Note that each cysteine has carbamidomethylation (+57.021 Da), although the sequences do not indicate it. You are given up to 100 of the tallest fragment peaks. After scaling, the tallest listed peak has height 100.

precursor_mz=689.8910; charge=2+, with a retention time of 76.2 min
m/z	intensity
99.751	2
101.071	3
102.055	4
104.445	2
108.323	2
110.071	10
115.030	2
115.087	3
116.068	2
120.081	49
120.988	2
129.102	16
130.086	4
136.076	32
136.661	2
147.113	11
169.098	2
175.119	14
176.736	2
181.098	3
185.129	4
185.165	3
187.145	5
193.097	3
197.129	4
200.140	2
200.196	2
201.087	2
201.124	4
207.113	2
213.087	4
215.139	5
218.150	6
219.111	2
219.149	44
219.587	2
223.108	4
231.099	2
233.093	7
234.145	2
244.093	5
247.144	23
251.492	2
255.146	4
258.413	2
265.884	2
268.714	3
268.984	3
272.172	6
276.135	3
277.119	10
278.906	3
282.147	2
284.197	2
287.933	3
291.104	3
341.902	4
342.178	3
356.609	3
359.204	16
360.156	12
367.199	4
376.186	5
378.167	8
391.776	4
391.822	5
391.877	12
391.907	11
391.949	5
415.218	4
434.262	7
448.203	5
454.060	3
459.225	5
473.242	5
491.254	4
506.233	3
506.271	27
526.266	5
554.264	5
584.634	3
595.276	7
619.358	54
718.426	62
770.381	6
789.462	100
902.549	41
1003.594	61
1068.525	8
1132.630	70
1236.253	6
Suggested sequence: VFETLAVLFSPR [99%]
Modifications: none; Elemental formula: C66H103N15O17; Calculated mass: 1377.7656 Da; Precursor error: +1.3 ppm; Share of listed intensity explained: 70%; Bond coverage: 10 of 11; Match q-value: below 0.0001; Order not fixed by the main ion series: V1-F2
Ions assigned: 102.055 immonium E; 120.081 immonium F; 175.119 y1; 185.129 int LA; 187.145 int TL-CO; 197.129 int TL-H2O; 213.087 int ET-H2O; 215.139 int TL; 219.149 a2; 231.099 int ET; 247.144 b2; 255.146 y2-NH3; 272.172 y2; 277.119 int FE; 284.197 int LAV; 342.178 y3-NH3; 359.204 y3; 360.156 int FET-H2O; 376.186 b3; 378.167 int FET; 415.218 int ETLA; 459.225 b4-H2O; 491.254 int FETL; 506.271 y4; 619.358 y5; 718.426 y6; 789.462 y7; 902.549 y8; 1003.594 y9; 1132.630 y10

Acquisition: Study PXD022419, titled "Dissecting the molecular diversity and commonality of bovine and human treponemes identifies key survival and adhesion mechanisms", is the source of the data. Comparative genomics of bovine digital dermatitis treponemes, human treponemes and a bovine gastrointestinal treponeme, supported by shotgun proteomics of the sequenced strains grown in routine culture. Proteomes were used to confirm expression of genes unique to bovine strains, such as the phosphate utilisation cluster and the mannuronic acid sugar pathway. Experimental condition: organism: Treponema phagedenis; material: cell pellet. Proteins were subjected to digestion with trypsin. The mass spectrometer used for acquisition was Q Exactive.